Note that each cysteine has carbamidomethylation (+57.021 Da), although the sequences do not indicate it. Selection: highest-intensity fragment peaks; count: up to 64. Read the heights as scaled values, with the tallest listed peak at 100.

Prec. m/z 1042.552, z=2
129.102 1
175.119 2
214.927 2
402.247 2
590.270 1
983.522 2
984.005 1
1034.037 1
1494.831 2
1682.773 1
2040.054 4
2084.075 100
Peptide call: TW[Dioxidation]GGRPENVAAAQEALLLR (prob. 35%)
Fragment matches: 175.12 y1 | 590.27 b5 | 983.52 y18-NH3++ | 1034.04 precursor-NH3++ | 1494.83 y14

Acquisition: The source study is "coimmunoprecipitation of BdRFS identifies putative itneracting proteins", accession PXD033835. In terms of species, the sample is from Brachypodium distachyon. The sample: material: leaf; health: healthy; extract: co-immunoprecipitation eluate, in-gel trypsin digest. Protein cleavage by trypsin. Measured on Q Exactive HF. Note that fragments of known charge are reported as if singly charged.